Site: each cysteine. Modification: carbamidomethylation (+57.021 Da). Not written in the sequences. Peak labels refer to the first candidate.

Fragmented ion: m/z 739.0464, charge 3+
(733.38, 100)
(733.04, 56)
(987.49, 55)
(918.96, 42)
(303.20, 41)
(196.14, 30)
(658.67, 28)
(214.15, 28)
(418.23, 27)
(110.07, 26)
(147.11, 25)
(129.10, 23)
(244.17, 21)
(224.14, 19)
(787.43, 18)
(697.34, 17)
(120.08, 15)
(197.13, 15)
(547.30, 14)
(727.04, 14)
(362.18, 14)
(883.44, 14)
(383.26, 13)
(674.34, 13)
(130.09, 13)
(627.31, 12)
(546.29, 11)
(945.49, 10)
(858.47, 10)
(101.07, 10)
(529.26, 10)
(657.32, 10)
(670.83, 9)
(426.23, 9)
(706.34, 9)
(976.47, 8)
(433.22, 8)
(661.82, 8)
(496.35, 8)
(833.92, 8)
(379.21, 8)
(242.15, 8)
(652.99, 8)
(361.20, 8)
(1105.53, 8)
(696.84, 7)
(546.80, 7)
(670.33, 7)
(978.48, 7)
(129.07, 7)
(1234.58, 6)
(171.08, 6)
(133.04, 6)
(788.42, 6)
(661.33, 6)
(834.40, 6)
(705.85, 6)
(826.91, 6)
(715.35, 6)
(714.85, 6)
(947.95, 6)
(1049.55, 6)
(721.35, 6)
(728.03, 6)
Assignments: [(147.11, "y1+"), (303.20, "y3+"), (418.23, "y4+"), (546.29, "y5+"), (674.34, "y6+"), (787.43, "y7+"), (858.47, "y8+"), (945.49, "y9+"), (1105.53, "y10+"), (1234.58, "y11+"), (833.92, "y14++"), (883.44, "y15++"), (918.96, "y16++"), (987.49, "y17++"), (658.67, "y17+++"), (242.15, "b2+"), (379.21, "b3+"), (714.85, "b12++"), (129.10, "y1-H2O+"), (130.09, "y1-NH3+"), (529.26, "y5-NH3+"), (657.32, "y6-NH3+"), (978.48, "y17-H2O++"), (224.14, "b2-H2O+"), (361.20, "b3-H2O+"), (362.18, "b3-NH3+"), (433.22, "b4-NH3+"), (426.23, "b7-NH3++"), (546.80, "b9-H2O++"), (547.30, "b9-NH3++"), (627.31, "b10-NH3++"), (670.33, "b11-H2O++"), (670.83, "b11-NH3++"), (705.85, "b12-H2O++"), (706.34, "b12-NH3++"), (826.91, "b14-NH3++"), (947.95, "b16-H2O++"), (976.47, "b17-H2O++"), (101.07, "a1+"), (214.15, "a2+"), (733.04, "p-H2O+++"), (733.38, "p-NH3+++"), (110.07, "immonium H"), (133.04, "immonium C(cam)"), (715.35, "b12++ isotope")]
Best candidate: QIHAVRYLECSALQQDGVK
Posterior probability: 99%
Lower-ranked matches: none close
PTMs: only the fixed ones | Matched intensity: 79% | Cleavages seen: 14 of 18 | Source protein: Rho-related GTP-binding protein RhoG (RHOG, P84095) | Position in protein: 148-166 | Stretches of unproven order: Q1-I2, R6-L8, G17-V18

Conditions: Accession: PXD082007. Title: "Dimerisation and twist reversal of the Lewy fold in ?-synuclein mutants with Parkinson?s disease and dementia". Sample: Homo sapiens. Sample details: material: brain; extract: sarkosyl-insoluble fraction; method: label-free LC-MS/MS, Q Exactive Plus. Cleaved with trypsin. Ion dissociation was performed by HCD.